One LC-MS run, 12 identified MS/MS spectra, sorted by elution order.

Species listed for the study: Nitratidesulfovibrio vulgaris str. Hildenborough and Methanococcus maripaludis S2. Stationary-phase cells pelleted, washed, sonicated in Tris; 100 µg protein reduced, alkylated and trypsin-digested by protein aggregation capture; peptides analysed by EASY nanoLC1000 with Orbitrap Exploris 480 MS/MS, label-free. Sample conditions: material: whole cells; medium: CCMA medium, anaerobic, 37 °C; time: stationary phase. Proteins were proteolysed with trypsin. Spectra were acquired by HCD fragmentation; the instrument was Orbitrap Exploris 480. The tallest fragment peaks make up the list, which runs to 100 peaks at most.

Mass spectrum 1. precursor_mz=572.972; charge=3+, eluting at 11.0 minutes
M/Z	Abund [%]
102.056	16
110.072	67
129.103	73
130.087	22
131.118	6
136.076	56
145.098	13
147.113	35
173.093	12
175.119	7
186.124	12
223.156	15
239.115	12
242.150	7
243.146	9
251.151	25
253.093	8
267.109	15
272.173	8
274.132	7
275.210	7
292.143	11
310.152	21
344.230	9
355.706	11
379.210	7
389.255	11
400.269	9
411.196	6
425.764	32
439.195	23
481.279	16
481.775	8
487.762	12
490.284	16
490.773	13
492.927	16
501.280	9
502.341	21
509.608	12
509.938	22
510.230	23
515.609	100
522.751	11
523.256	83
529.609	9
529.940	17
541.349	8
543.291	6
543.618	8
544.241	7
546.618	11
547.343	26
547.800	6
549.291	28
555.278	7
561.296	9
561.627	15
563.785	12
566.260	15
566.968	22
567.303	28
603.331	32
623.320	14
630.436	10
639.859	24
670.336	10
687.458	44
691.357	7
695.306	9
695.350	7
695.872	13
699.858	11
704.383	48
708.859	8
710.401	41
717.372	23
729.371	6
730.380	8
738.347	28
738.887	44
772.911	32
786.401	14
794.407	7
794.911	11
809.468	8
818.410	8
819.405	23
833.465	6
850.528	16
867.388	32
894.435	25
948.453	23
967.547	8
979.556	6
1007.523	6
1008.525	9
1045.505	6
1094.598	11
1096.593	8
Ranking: {"ATHEALDEYGKINKK": 0.99}
Assigned peaks: 147.113 = y1, 275.210 = y2, 389.255 = y3, 502.341 = y4, 630.436 = y5, 687.458 = y6, 344.230 = y6²⁺, 850.528 = y7, 425.764 = y7²⁺, 979.556 = y8, 490.284 = y8²⁺, 1094.598 = y9, 547.800 = y9²⁺, 639.859 = y11²⁺, 704.383 = y12²⁺, 772.911 = y13²⁺, 515.609 = y13³⁺, 549.291 = y14³⁺, 173.093 = b2, 310.152 = b3, 439.195 = b4, 510.230 = b5, 623.320 = b6, 738.347 = b7, 867.388 = b8, 544.241 = b10²⁺, 129.103 = y1-H2O, 130.087 = y1-NH3, 481.279 = y8-H2O²⁺, 481.775 = y8-NH3²⁺, 695.872 = y12-NH3²⁺, 292.143 = b3-H2O, 145.098 = a2, 566.968 = parent-H2O³⁺, 567.303 = parent-NH3³⁺, 186.124 = GK internal, 239.115 = TH internal, 243.146 = NK internal, 267.109 = HE internal, 102.056 = imm(E), 110.072 = imm(H), 136.076 = imm(Y)

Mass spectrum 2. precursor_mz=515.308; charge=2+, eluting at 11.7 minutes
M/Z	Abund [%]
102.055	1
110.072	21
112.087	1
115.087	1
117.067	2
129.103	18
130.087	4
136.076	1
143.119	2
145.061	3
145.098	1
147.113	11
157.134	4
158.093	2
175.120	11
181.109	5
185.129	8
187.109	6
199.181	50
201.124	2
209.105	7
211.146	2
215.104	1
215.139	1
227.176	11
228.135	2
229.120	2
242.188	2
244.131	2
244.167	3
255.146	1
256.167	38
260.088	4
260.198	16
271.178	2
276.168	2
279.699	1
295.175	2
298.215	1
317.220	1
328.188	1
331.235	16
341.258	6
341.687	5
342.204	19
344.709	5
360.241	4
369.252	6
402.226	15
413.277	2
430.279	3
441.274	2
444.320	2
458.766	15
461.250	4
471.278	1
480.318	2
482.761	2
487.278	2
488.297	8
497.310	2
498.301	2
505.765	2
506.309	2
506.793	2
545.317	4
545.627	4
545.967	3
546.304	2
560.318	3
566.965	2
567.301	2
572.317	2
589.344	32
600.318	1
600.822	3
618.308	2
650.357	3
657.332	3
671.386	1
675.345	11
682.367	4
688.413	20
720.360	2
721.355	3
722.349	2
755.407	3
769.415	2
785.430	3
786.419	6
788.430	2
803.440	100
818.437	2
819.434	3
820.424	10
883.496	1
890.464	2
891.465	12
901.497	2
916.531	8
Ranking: {"LIDVTQGRK": 0.99}
Assigned peaks: 147.113 = y1, 360.241 = y3, 488.297 = y4, 589.344 = y5, 295.175 = y5²⁺, 688.413 = y6, 344.709 = y6²⁺, 803.440 = y7, 402.226 = y7²⁺, 916.531 = y8, 458.766 = y8²⁺, 227.176 = b2, 342.204 = b3, 441.274 = b4, 883.496 = b8, 129.103 = y1-H2O, 130.087 = y1-NH3, 572.317 = y5-NH3, 671.386 = y6-NH3, 785.430 = y7-H2O, 786.419 = y7-NH3, 199.181 = a2, 413.277 = a4, 506.309 = parent-H2O²⁺, 506.793 = parent-NH3²⁺, 187.109 = DV-CO internal, 201.124 = VT internal, 215.104 = DV internal, 229.120 = ID internal, 328.188 = IDV internal, 112.087 = imm(R-NH3)

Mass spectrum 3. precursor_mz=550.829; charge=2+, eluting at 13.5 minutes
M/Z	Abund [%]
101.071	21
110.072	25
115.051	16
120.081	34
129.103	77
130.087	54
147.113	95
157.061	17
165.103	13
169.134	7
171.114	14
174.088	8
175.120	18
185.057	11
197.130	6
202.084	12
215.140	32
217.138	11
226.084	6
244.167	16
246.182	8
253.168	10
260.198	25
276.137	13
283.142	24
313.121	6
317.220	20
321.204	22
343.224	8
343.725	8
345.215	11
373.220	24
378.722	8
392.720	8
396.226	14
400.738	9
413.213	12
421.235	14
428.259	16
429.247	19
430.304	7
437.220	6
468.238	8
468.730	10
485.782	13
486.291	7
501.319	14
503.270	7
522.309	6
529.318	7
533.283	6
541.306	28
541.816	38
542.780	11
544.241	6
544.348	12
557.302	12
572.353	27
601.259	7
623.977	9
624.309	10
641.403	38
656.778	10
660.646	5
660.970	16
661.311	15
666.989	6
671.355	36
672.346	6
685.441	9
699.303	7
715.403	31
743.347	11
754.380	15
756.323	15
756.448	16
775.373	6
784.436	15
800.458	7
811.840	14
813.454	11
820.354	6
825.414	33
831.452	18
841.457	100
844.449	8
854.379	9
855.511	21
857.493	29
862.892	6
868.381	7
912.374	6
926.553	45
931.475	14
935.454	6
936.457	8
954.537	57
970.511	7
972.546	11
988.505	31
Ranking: {"LRTGENLGLK": 0.99}
Assigned peaks: 147.113 = y1, 260.198 = y2, 317.220 = y3, 430.304 = y4, 544.348 = y5, 831.452 = y8, 428.259 = b4, 557.302 = b5, 671.355 = b6, 784.436 = b7, 392.720 = b7²⁺, 841.457 = b8, 421.235 = b8²⁺, 954.537 = b9, 129.103 = y1-H2O, 130.087 = y1-NH3, 813.454 = y8-H2O, 253.168 = b2-NH3, 541.816 = parent-H2O²⁺
Probably mixed in: LGSEGAEITPK, charge 2, m/z 551.30; its peaks: 171.114 = b2, 244.167 = y2, 345.215 = y3, 715.403 = y7, 844.449 = y8, 931.475 = y9, 988.505 = y10

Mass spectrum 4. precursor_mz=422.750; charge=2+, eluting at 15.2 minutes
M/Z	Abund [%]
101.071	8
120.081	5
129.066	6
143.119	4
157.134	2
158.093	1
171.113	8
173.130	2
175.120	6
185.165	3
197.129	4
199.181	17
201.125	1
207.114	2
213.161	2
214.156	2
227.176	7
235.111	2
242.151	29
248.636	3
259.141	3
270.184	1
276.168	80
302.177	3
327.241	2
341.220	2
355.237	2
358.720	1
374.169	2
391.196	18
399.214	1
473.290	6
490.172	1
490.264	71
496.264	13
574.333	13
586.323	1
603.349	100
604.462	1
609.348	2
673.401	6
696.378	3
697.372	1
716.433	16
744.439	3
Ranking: {"GAIIVDTR": 0.99}
Assigned peaks: 175.120 = y1, 276.168 = y2, 391.196 = y3, 490.264 = y4, 603.349 = y5, 302.177 = y5²⁺, 716.433 = y6, 358.720 = y6²⁺, 129.066 = b2, 242.151 = b3, 355.237 = b4, 158.093 = y1-NH3, 259.141 = y2-NH3, 374.169 = y3-NH3, 586.323 = y5-NH3, 101.071 = a2, 214.156 = a3, 327.241 = a4, 185.165 = IV-CO internal, 199.181 = II-CO internal, 213.161 = IV internal, 227.176 = II internal
Probably mixed in: FSLPHSR, charge 2, m/z 422.23; its peaks: 235.111 = b2, 399.214 = y3, 496.264 = y4, 609.348 = y5, 696.378 = y6

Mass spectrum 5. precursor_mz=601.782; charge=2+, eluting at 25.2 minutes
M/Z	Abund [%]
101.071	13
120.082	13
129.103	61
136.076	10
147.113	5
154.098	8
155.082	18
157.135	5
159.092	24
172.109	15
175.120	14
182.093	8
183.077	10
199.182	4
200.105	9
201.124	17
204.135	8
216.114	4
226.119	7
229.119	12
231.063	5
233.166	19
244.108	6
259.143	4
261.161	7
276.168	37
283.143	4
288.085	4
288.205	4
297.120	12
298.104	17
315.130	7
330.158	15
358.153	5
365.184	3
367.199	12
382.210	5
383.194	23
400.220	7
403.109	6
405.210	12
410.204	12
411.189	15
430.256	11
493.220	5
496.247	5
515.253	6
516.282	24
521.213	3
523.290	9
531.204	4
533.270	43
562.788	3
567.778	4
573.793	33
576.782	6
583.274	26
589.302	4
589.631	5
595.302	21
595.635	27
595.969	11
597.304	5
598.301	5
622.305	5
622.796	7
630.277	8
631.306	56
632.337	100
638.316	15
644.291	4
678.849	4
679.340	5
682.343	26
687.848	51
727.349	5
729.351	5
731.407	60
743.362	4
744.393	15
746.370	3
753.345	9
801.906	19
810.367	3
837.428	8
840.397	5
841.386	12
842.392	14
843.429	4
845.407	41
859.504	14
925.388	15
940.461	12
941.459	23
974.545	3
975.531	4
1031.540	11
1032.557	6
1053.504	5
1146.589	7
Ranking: {"GGGWYVSEYGK": 0.90}
Assigned peaks: 147.113 = y1, 204.135 = y2, 367.199 = y3, 583.274 = y5, 682.343 = y6, 845.407 = y7, 358.153 = b4, 521.213 = b5, 129.103 = y1-H2O, 330.158 = a4, 493.220 = a5, 136.076 = imm(Y), 159.092 = imm(W)
Probably mixed in: QADLLDDGDKVVQETR, charge 3, m/z 601.31; its peaks: 175.120 = y1, 200.105 = b2, 276.168 = y2, 315.130 = b3, 405.210 = y3, 533.270 = y4, 632.337 = y5, 731.407 = y6, 859.504 = y7

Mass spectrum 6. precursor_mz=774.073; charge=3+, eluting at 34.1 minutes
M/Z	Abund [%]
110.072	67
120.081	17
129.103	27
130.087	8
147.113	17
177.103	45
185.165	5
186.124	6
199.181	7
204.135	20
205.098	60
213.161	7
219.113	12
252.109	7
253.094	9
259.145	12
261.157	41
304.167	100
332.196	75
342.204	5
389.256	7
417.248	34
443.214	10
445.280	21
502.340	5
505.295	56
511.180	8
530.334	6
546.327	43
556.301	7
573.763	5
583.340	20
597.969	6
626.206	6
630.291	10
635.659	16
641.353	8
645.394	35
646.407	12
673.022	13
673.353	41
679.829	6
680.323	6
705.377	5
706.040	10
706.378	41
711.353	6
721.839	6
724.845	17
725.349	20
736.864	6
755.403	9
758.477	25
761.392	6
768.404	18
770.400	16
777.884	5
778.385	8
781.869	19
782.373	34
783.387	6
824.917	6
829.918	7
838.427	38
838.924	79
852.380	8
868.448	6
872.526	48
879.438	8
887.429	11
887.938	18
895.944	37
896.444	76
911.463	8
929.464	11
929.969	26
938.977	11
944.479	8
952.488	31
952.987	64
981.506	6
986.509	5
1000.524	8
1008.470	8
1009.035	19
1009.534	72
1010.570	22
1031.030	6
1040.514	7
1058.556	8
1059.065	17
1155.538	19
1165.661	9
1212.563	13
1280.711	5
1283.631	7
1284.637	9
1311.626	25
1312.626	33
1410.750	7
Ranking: {"GFVLLDHEEDGVHNLVTIAGGK": 0.99}
Assigned peaks: 147.113 = y1, 204.135 = y2, 261.157 = y3, 332.196 = y4, 445.280 = y5, 546.327 = y6, 645.394 = y7, 758.477 = y8, 872.526 = y9, 505.295 = y10²⁺, 1165.661 = y12, 583.340 = y12²⁺, 1280.711 = y13, 705.377 = y14²⁺, 838.427 = y16²⁺, 895.944 = y17²⁺, 952.488 = y18²⁺, 1009.035 = y19²⁺, 673.022 = y19³⁺, 1058.556 = y20²⁺, 706.040 = y20³⁺, 205.098 = b2, 304.167 = b3, 417.248 = b4, 530.334 = b5, 911.463 = b8, 1040.514 = b9, 1155.538 = b10, 1212.563 = b11, 1311.626 = b12, 724.845 = b13²⁺, 781.869 = b14²⁺, 887.938 = b16²⁺, 129.103 = y1-H2O, 130.087 = y1-NH3, 186.124 = y2-H2O, 761.392 = y15-NH3²⁺, 829.918 = y16-NH3²⁺, 887.429 = y17-NH3²⁺, 1000.524 = y19-NH3²⁺, 879.438 = b16-NH3²⁺, 929.464 = b17-H2O²⁺, 929.969 = b17-NH3²⁺, 986.509 = b18-NH3²⁺, 177.103 = a2, 389.256 = a4, 502.340 = a5, 1283.631 = a12, 768.404 = parent-NH3³⁺, 185.165 = VL-CO internal, 213.161 = VL internal, 252.109 = HN internal, 253.094 = DH internal, 342.204 = LLD internal, 511.180 = DHEE internal, 110.072 = imm(H), 120.081 = imm(F), 725.349 = b13²⁺+i, 782.373 = b14²⁺+i, 896.444 = y17²⁺+i, 952.987 = y18²⁺+i, 1059.065 = y20²⁺+i, 1284.637 = a12+i, 1312.626 = b12+i

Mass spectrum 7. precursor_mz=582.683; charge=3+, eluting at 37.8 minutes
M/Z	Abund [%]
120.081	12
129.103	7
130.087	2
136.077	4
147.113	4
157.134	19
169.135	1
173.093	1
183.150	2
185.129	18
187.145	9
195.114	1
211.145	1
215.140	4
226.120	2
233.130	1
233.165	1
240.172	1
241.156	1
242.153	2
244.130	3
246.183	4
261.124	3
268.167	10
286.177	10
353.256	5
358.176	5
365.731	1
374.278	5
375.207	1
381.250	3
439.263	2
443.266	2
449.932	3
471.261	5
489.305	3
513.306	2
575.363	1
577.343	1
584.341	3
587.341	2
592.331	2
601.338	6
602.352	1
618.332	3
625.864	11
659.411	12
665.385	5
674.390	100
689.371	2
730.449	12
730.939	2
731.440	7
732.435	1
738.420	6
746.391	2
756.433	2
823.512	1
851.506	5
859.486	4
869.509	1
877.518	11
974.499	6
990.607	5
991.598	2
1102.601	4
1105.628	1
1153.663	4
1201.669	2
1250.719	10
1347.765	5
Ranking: {"LATLPPYLFAGIDKVK": 0.99}
Assigned peaks: 147.113 = y1, 246.183 = y2, 374.278 = y3, 489.305 = y4, 659.411 = y6, 730.449 = y7, 365.731 = y7²⁺, 877.518 = y8, 439.263 = y8²⁺, 990.607 = y9, 1153.663 = y10, 577.343 = y10²⁺, 1250.719 = y11, 625.864 = y11²⁺, 1347.765 = y12, 674.390 = y12²⁺, 730.939 = y13²⁺, 185.129 = b2, 286.177 = b3, 756.433 = b7, 869.509 = b8, 129.103 = y1-H2O, 130.087 = y1-NH3, 665.385 = y12-H2O²⁺, 268.167 = b3-H2O, 381.250 = b4-H2O, 575.363 = b6-H2O, 738.420 = b7-H2O, 851.506 = b8-H2O, 157.134 = a2, 173.093 = AT internal, 183.150 = LP-CO internal, 187.145 = TL-CO internal, 195.114 = PP internal, 211.145 = LP internal, 215.140 = TL internal, 233.130 = PY-CO internal, 242.153 = AGI internal, 244.130 = DK internal, 261.124 = PY internal, 358.176 = PPY internal, 471.261 = LPPY internal, 618.332 = PPYLF internal, 689.371 = PPYLFA internal, 120.081 = imm(F), 136.077 = imm(Y)

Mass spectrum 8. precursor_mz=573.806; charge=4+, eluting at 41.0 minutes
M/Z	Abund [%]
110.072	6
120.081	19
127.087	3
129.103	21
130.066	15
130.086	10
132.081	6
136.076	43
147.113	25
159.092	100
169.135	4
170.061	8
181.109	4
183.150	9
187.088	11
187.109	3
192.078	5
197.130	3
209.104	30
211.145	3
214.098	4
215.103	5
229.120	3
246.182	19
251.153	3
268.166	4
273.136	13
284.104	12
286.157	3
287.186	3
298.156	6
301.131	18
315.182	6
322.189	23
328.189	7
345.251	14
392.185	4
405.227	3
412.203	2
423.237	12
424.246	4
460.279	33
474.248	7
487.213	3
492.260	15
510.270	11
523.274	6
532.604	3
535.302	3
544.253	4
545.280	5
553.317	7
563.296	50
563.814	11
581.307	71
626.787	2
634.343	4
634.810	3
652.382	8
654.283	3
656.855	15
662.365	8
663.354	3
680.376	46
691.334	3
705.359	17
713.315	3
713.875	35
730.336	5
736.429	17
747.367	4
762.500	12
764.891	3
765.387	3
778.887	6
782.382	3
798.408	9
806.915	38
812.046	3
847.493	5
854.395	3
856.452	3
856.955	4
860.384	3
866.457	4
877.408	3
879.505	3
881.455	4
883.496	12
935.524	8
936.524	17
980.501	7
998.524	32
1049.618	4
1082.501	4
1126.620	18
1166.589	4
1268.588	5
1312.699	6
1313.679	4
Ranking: {"AHLTSAVWNWKDFYLDVVK": 0.99}
Assigned peaks: 147.113 = y1, 246.182 = y2, 345.251 = y3, 460.279 = y4, 287.186 = y5²⁺, 736.429 = y6, 883.496 = y7, 998.524 = y8, 1126.620 = y9, 563.814 = y9²⁺, 1312.699 = y10, 656.855 = y10²⁺, 713.875 = y11²⁺, 806.915 = y12²⁺, 856.452 = y13²⁺, 209.104 = b2, 322.189 = b3, 423.237 = b4, 510.270 = b5, 581.307 = b6, 680.376 = b7, 866.457 = b8, 980.501 = b9, 1166.589 = b10, 705.359 = b12²⁺, 778.887 = b13²⁺, 129.103 = y1-H2O, 130.086 = y1-NH3, 798.408 = y12-NH3²⁺, 405.227 = b4-H2O, 492.260 = b5-H2O, 563.296 = b6-H2O, 662.365 = b7-H2O, 181.109 = a2, 652.382 = a7, 187.109 = DV-CO internal, 215.103 = DV internal, 229.120 = LD internal, 251.153 = HL internal, 273.136 = WN-CO internal, 286.157 = VW internal, 301.131 = WN internal, 315.182 = WK internal, 328.189 = LDV internal, 392.185 = YLD internal, 487.213 = WNW internal, 544.253 = NWKD internal, 110.072 = imm(H), 120.081 = imm(F), 136.076 = imm(Y), 159.092 = imm(W), 856.955 = y13²⁺+i

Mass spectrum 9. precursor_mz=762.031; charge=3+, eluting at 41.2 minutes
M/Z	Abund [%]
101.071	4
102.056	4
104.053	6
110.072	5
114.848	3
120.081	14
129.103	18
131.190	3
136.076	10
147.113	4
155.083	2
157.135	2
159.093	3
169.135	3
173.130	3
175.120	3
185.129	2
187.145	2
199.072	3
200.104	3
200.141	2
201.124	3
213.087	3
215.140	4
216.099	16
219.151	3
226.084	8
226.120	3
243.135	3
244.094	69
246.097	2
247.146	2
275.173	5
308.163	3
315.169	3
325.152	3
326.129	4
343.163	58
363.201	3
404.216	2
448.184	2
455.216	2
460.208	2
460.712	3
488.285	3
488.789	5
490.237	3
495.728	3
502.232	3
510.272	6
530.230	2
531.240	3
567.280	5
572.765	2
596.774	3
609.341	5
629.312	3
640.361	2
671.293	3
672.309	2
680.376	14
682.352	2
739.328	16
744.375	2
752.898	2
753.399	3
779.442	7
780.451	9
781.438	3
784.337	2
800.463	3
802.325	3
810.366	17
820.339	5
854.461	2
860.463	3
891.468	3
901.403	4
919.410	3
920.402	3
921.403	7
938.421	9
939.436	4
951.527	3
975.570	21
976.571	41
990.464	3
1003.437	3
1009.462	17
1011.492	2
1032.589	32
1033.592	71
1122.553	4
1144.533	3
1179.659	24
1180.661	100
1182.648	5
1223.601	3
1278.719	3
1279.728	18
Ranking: {"ETLEDTMVAATLAQAGDYEGAK": 0.99}
Assigned peaks: 147.113 = y1, 275.173 = y3, 404.216 = y4, 567.280 = y5, 739.328 = y7, 810.366 = y8, 938.421 = y9, 1009.462 = y10, 1122.553 = y11, 1223.601 = y12, 820.339 = b7, 919.410 = b8, 129.103 = y1-H2O, 200.141 = y2-H2O, 201.124 = y2-NH3, 920.402 = y9-H2O, 921.403 = y9-NH3, 460.712 = y9-H2O²⁺, 213.087 = b2-H2O, 455.216 = b4-H2O, 671.293 = b6-H2O, 802.325 = b7-H2O, 901.403 = b8-H2O, 1144.533 = b11-H2O, 102.056 = a1, 101.071 = imm(Q), 104.053 = imm(M), 136.076 = imm(Y)
Probably mixed in: NEVFGPVVAVFSTR, charge 2, m/z 761.41; its peaks: 175.120 = y1, 244.094 = b2, 343.163 = b3, 363.201 = y3, 510.272 = y4, 609.341 = y5, 680.376 = y6, 779.442 = y7, 975.570 = y9, 1032.589 = y10, 1179.659 = y11, 1278.719 = y12

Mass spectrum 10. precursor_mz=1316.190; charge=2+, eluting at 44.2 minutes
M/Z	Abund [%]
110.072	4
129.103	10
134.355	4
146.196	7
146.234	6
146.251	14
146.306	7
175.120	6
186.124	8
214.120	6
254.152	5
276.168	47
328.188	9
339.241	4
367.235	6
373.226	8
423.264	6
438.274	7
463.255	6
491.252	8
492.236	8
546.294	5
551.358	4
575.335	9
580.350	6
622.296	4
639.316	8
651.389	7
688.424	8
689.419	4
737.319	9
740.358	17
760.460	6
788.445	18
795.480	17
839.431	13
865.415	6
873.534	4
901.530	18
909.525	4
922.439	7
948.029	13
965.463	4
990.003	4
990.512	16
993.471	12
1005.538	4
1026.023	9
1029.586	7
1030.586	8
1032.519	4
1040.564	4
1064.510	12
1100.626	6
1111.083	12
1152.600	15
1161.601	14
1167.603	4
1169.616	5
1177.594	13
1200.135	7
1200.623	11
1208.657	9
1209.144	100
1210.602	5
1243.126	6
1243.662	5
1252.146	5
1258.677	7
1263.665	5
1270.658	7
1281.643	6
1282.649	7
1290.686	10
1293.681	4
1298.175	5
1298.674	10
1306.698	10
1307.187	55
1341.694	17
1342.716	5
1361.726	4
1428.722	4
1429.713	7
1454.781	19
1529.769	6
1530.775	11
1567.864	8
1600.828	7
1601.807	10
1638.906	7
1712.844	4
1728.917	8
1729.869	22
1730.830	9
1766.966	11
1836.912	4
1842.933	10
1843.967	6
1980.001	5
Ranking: {"LVDYMDKGAAIIATEMNPFKLYK": 0.99}
Assigned peaks: 423.264 = y3, 551.358 = y4, 795.480 = y6, 909.525 = y7, 1040.564 = y8, 1169.616 = y9, 1270.658 = y10, 1341.694 = y11, 1454.781 = y12, 1567.864 = y13, 1638.906 = y14, 1766.966 = y16, 948.029 = y17²⁺, 1005.538 = y18²⁺, 1152.600 = y20²⁺, 328.188 = b3, 491.252 = b4, 622.296 = b5, 737.319 = b6, 865.415 = b7, 922.439 = b8, 993.471 = b9, 1064.510 = b10, 1177.594 = b11, 1290.686 = b12, 1361.726 = b13, 1836.912 = b17, 1161.601 = b21²⁺, 1243.126 = b22²⁺, 129.103 = y1-H2O, 463.255 = a4, 1307.187 = parent-H2O²⁺, 373.226 = PFK internal
Probably mixed in: NVPVGLAHIQATFNNTIVTFTDTR, charge 2, m/z 1315.20; its peaks: 175.120 = y1, 214.120 = b2, 276.168 = y2, 580.350 = b6, 639.316 = y5, 651.389 = b7, 740.358 = y6, 788.445 = b8, 839.431 = y7, 901.530 = b9, 1029.586 = b10, 1100.626 = b11, 1167.603 = y10, 1281.643 = y11, 1428.722 = y12, 1529.769 = y13

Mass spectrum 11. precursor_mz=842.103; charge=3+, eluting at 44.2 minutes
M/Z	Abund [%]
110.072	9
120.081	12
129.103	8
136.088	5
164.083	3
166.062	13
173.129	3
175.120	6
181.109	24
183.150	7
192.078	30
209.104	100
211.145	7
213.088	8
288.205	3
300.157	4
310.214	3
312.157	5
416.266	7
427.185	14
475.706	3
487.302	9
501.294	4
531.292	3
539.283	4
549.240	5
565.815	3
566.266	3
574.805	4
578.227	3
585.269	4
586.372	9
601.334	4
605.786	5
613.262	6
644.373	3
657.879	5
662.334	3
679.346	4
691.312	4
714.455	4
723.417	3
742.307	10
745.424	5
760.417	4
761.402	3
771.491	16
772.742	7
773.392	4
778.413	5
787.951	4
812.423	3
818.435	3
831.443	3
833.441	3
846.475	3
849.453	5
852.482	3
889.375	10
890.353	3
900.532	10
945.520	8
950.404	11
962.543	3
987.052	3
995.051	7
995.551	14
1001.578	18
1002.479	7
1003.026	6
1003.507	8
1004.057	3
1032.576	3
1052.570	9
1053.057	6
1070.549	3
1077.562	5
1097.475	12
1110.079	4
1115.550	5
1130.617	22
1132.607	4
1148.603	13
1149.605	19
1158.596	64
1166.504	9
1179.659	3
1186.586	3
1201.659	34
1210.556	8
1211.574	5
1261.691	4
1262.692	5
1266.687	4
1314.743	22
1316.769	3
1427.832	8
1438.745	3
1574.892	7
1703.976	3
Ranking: {"AHPDVDWEFLLAETEGKVAQLR": 0.99}
Assigned peaks: 175.120 = y1, 288.205 = y2, 416.266 = y3, 487.302 = y4, 586.372 = y5, 771.491 = y7, 900.532 = y8, 1001.578 = y9, 501.294 = y9²⁺, 1130.617 = y10, 565.815 = y10²⁺, 1201.659 = y11, 601.334 = y11²⁺, 1314.743 = y12, 657.879 = y12²⁺, 1427.832 = y13, 1574.892 = y14, 787.951 = y14²⁺, 852.482 = y15²⁺, 945.520 = y16²⁺, 1003.026 = y17²⁺, 1052.570 = y18²⁺, 1110.079 = y19²⁺, 1158.596 = y20²⁺, 772.742 = y20³⁺, 209.104 = b2, 950.404 = b8, 475.706 = b8²⁺, 1097.475 = b9, 549.240 = b9²⁺, 1210.556 = b10, 605.786 = b10²⁺, 662.334 = b11²⁺, 1149.605 = y20-H2O²⁺, 181.109 = a2, 213.088 = PD internal, 312.157 = PDV internal, 427.185 = PDVD internal, 578.227 = DWEF internal, 613.262 = PDVDW internal, 742.307 = PDVDWE internal, 110.072 = imm(H), 120.081 = imm(F)

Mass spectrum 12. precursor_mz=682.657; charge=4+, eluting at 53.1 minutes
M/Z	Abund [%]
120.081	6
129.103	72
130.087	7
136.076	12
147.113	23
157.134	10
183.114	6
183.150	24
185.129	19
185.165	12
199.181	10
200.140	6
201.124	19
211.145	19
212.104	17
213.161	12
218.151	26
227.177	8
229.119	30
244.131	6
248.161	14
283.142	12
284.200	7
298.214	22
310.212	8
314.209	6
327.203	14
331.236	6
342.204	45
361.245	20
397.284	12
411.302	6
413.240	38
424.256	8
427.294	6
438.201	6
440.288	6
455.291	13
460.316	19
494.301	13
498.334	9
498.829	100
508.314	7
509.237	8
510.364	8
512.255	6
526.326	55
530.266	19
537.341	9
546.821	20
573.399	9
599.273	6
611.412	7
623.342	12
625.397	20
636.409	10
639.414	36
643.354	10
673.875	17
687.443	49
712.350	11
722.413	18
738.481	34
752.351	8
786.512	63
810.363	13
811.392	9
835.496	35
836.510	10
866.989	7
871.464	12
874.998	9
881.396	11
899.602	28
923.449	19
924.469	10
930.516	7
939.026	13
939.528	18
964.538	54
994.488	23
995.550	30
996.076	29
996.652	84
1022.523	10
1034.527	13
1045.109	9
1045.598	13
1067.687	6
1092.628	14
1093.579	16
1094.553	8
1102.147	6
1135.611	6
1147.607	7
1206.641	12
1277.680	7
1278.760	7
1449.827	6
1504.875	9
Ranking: {"LDILALVLEDKPEPNAPLVNIVLTK": 0.99}
Assigned peaks: 147.113 = y1, 248.161 = y2, 361.245 = y3, 460.316 = y4, 573.399 = y5, 687.443 = y6, 786.512 = y7, 899.602 = y8, 996.652 = y9, 498.829 = y9²⁺, 1067.687 = y10, 1504.875 = y14, 939.026 = y17²⁺, 1045.109 = y19²⁺, 229.119 = b2, 342.204 = b3, 455.291 = b4, 526.326 = b5, 639.414 = b6, 738.481 = b7, 1449.827 = b13, 129.103 = y1-H2O, 130.087 = y1-NH3, 930.516 = y17-NH3²⁺, 1092.628 = y20-H2O²⁺, 508.314 = b5-H2O, 201.124 = a2, 314.209 = a3, 427.294 = a4, 498.334 = a5, 611.412 = a6, 157.134 = LA-CO internal, 183.150 = PL-CO internal, 185.129 = LA internal, 185.165 = LV-CO internal, 199.181 = IL-CO internal, 211.145 = PL internal, 212.104 = PN internal, 213.161 = LV internal, 227.177 = IL internal, 244.131 = DK internal, 283.142 = PNA internal, 284.200 = ALV internal, 298.214 = ILA internal, 310.212 = PLV internal, 327.203 = LVN internal, 397.284 = LALV internal, 413.240 = DILA internal, 424.256 = PLVN internal, 438.201 = PEPN internal, 440.288 = LVNI internal, 509.237 = PEPNA internal, 537.341 = PLVNI internal, 636.409 = PLVNIV internal, 939.528 = y17²⁺+i